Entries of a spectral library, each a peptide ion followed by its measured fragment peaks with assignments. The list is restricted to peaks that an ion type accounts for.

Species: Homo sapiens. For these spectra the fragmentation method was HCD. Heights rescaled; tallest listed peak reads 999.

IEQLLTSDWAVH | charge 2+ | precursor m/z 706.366
110.072 156 H immonium
156.077 448 y1
159.092 62 W immonium
214.156 75 int QL-CO
215.140 335 a2
227.175 61 int LL
242.150 126 int QL
243.135 375 b2
255.146 179 y2
326.183 123 y3
353.183 163 b3-H2O
355.234 67 int QLL
371.193 999 b3
399.188 65 y7-H2O²⁺
460.183 47 int SDWA
484.278 350 b4
512.266 268 y4
576.297 301 y10-H2O²⁺
585.306 41 y10²⁺
627.294 121 y5
714.322 436 y6
797.361 58 y7-H2O
815.370 976 y7
928.454 725 y8
1023.536 47 y9-H2O
1041.540 286 y9
1152.566 51 y10-NH3
1169.605 128 y10
Reliability: confident

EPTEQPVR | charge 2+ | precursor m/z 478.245
175.119 215 y1
199.108 13 a2
203.103 69 int TE-CO
209.092 164 b2-H2O
213.087 82 int TE-H2O
230.113 15 int EQ-CO
231.098 294 int TE
240.098 34 int EQ-H2O
258.108 23 int EQ
274.187 32 y2
310.140 115 b3-H2O
341.146 80 int TEQ-H2O
353.230 29 y3-H2O
354.211 18 y3-NH3
359.156 113 int TEQ
365.199 14 y6²⁺
371.240 999 y3
439.182 111 b4-H2O
456.208 39 int PTEQ
481.289 72 y4-H2O
482.273 103 y4-NH3
499.299 422 y4
567.241 61 b5-H2O
610.331 31 y5-H2O
628.341 93 y5
711.378 19 y6-H2O
729.389 145 y6
Reliability: confident

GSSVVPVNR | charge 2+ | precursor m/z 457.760
145.063 14 b2
159.115 63 int SV-CO
169.099 16 int SV-H2O
169.136 26 int VP-CO
175.121 71 y1
187.110 55 int SV
197.131 26 int VP
214.085 81 b3-H2O
243.149 94 y4²⁺
272.139 39 y2-NH3
289.166 22 y2
292.683 21 y5²⁺
303.171 20 a4
311.176 22 int PVN
313.155 117 b4-H2O
331.166 35 b4
388.236 26 y3
412.223 13 b5-H2O
467.281 20 y4-H2O
468.264 77 y4-NH3
485.290 999 y4
567.331 19 y5-NH3
584.360 333 y5
683.431 54 y6
770.462 27 y7
Reliability: confident

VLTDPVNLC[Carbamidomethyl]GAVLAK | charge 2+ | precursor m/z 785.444
129.103 155 y1-H2O
130.087 83 y1-NH3
133.044 75 C(cam) immonium
147.114 199 y1
169.135 264 int PV-CO
185.166 999 a2
197.130 247 int PV
200.140 46 y2-H2O
201.125 76 y2-NH3
213.088 50 int DP
213.161 924 b2
215.140 70 int LT
217.083 107 int TD
218.151 164 y2
296.199 75 b3-H2O
311.174 146 int PVN
312.155 115 int DPV
314.137 63 int TDP
314.211 124 b3
330.166 79 int LTD
331.236 149 y3
411.226 130 b4-H2O
413.206 52 int TDPV
424.257 86 int PVNL
429.238 145 b4
430.305 79 y4
558.367 132 y6
562.813 46 y11-NH3²⁺
571.327 758 y11²⁺
628.836 65 y12²⁺
718.395 362 y7
776.432 65 p-H2O²⁺
831.482 217 y8
945.524 451 y9
1044.600 122 y10
1141.649 615 y11
1256.664 122 y12
1357.722 185 y13
Reliability: confident